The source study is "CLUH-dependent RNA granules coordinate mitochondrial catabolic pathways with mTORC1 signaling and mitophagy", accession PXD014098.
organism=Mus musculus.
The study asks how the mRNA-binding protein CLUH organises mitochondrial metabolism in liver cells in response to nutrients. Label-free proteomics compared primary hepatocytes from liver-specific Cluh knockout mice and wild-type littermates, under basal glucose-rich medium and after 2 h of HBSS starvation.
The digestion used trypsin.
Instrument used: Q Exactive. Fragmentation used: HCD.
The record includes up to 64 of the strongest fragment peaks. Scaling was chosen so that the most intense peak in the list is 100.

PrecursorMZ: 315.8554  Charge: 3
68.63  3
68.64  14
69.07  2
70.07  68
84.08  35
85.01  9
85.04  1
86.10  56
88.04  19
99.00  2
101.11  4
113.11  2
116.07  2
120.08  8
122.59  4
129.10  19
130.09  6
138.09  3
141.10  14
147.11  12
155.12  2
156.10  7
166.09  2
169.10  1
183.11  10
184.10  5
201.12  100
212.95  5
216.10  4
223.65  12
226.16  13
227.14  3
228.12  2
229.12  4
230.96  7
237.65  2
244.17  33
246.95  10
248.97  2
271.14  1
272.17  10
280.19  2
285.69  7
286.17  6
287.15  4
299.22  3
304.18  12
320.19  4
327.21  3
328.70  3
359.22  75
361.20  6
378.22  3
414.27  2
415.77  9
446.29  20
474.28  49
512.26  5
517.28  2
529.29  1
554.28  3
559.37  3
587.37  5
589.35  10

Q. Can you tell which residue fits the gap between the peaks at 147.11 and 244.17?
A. A gap of 97.06 fits proline (P), residue mass 97.05.

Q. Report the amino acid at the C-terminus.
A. Lysine (K)

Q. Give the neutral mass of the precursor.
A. First m/z − 1.00728, then × 3: 944.544 Da.

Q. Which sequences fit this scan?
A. DLFRGLPK (high)

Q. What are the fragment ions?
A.
- a2, 201.12
- y6^2, 359.22
- immonium P, 70.07
- immonium L/I, 86.10
- internal LFRG, 474.28
- immonium K-NH3, 84.08
- y2, 244.17
- a1, 88.04
- y1-H2O, 129.10
- y2-H2O, 226.16
- internal FR, 304.18
- y1, 147.11
- y7^2, 415.77
- immonium F, 120.08
- y5^2, 285.69
- internal FRG, 361.20
- y1-NH3, 130.09
- y2^2, 122.59
- b2, 229.12
- immonium K, 101.11
- internal RGL, 327.21
- y2-NH3, 227.14
- y4, 414.27

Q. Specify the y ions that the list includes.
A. y1, y2, y4, y5, y6 and y7.